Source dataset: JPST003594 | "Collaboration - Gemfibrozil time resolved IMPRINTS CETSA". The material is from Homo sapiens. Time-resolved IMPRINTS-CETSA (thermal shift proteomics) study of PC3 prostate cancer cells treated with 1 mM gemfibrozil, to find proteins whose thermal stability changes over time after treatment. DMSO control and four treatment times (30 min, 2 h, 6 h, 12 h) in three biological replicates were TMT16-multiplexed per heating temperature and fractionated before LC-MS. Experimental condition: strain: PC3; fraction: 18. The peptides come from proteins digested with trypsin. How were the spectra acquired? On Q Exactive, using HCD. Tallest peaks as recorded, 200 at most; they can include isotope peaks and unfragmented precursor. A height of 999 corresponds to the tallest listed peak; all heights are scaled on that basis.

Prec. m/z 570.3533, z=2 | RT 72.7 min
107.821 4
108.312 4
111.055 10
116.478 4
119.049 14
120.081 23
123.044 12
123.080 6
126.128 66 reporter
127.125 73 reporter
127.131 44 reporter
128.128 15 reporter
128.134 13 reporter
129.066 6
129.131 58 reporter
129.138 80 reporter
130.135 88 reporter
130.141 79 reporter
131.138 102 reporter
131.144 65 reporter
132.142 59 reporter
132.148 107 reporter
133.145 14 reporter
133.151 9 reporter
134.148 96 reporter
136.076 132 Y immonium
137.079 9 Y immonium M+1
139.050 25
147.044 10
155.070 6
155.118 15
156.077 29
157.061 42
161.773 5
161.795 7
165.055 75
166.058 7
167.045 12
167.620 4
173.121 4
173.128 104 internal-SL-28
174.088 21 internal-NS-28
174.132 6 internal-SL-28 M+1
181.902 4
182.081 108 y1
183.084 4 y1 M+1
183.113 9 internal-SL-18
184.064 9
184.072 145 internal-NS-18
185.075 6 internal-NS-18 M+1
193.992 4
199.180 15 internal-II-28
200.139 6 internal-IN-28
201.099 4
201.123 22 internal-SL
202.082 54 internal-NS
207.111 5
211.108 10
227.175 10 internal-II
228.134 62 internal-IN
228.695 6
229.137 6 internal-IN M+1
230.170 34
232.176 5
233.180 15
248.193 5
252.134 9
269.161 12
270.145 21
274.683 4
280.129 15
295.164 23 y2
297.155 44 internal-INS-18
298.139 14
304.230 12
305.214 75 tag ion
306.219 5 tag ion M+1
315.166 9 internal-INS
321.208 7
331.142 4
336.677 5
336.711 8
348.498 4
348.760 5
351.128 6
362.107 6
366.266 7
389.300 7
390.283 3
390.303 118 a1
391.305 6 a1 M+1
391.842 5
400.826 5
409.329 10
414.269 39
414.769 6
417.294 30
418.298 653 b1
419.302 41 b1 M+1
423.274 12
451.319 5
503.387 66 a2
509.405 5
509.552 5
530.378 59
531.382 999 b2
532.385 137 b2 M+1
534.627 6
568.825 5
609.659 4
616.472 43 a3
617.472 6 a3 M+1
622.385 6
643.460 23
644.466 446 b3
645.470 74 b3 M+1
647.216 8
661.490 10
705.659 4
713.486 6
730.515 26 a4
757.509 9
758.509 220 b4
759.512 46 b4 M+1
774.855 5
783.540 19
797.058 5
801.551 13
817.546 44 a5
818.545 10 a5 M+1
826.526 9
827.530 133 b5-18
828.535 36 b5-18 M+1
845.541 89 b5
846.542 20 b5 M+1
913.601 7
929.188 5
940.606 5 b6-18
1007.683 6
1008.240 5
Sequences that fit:
  (tmtpro)-LIINSLY | very strong, 98%
Chemical formula: C48[13C]7H91N9[15N]2O14
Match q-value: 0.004
Observed mass: 1138.692 Da
Order not shown by the fragments: none